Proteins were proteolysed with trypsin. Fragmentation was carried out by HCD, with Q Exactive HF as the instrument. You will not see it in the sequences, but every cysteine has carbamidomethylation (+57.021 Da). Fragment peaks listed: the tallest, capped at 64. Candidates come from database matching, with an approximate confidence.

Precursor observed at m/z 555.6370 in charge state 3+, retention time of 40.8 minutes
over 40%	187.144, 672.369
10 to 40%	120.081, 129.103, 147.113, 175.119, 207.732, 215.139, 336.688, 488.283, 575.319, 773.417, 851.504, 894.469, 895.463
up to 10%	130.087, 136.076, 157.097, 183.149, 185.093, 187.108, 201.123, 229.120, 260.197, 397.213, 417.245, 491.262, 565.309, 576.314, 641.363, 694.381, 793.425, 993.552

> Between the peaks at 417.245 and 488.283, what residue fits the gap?
A difference of 71.038 is observed; it matches alanine (A), residue mass 71.037.

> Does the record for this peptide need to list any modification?
No modification to report.

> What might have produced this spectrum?
DKHALLDVTPSAIER
Confidence: 99%

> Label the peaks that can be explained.
175.119: y1+
417.245: y3+
488.283: y4+
575.319: y5+
672.369: y6+
336.688: y6++
773.417: y7+
565.309: b5+
793.425: b7+
397.213: b7++
993.552: b9+

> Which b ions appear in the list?
b5, b7 and b9.

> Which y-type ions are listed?
y1, y3, y4, y5, y6 and y7.